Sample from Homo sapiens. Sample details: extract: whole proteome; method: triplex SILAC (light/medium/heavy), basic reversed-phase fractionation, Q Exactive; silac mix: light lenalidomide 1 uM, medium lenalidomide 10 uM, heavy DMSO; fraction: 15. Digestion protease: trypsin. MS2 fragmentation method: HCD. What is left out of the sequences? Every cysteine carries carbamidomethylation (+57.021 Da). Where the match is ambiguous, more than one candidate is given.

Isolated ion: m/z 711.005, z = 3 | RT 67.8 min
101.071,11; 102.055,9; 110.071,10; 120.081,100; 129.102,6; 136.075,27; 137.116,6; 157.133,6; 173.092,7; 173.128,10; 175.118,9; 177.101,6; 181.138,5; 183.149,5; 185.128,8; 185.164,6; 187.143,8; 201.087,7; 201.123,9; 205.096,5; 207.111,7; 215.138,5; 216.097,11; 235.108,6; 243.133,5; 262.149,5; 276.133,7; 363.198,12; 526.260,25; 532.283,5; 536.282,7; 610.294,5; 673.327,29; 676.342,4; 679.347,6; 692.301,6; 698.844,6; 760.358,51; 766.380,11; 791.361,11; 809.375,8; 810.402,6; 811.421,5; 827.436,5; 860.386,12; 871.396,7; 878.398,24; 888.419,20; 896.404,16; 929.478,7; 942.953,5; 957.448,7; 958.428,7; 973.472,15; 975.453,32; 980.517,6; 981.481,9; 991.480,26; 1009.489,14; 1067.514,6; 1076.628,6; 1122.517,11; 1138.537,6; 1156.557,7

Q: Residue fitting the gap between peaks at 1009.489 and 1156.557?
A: For a gap of 147.068, the match is phenylalanine (F), with residue mass 147.068.

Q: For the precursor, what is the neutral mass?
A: That works out to 2129.993 Da: (m/z − 1.00728) × 3.

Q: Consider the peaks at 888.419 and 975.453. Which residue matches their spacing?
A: The interval measures 87.034 and matches serine (S), residue mass 87.032.

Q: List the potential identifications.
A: EAVDGHTVSIFSQSFYTSR
Posterior probability: 99%

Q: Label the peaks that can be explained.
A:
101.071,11 imm. Q; 102.055,9 a1; 110.071,10 imm. H; 120.081,100 imm. F; 129.102,6 n/a; 136.075,27 imm. Y; 137.116,6 n/a; 157.133,6 n/a; 173.092,7 a2; 173.128,10 int. TV-CO; 175.118,9 y1; 177.101,6 n/a; 181.138,5 n/a; 183.149,5 n/a; 185.128,8 n/a; 185.164,6 n/a; 187.143,8 n/a; 201.087,7 b2; 201.123,9 int. TV; 205.096,5 n/a; 207.111,7 int. FS-CO; 215.138,5 n/a; 216.097,11 int. SQ; 235.108,6 int. FS; 243.133,5 n/a; 262.149,5 y2; 276.133,7 n/a; 363.198,12 y3; 526.260,25 y4; 532.283,5 n/a; 536.282,7 n/a; 610.294,5 n/a; 673.327,29 y5; 676.342,4 n/a; 679.347,6 n/a; 692.301,6 b7-H2O; 698.844,6 n/a; 760.358,51 y6; 766.380,11 n/a; 791.361,11 b8-H2O; 809.375,8 b8; 810.402,6 n/a; 811.421,5 n/a; 827.436,5 n/a; 860.386,12 n/a; 871.396,7 y7-NH3; 878.398,24 b9-H2O; 888.419,20 y7; 896.404,16 b9; 929.478,7 n/a; 942.953,5 n/a; 957.448,7 n/a; 958.428,7 y8-NH3; 973.472,15 n/a; 975.453,32 y8; 980.517,6 n/a; 981.481,9 n/a; 991.480,26 b10-H2O; 1009.489,14 b10; 1067.514,6 n/a; 1076.628,6 n/a; 1122.517,11 y9; 1138.537,6 b11-H2O; 1156.557,7 b11

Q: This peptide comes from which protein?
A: TNF receptor-associated factor 5 (TRAF5, O00463), residues 419 to 437.

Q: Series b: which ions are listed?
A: b2, b8, b9, b10 and b11.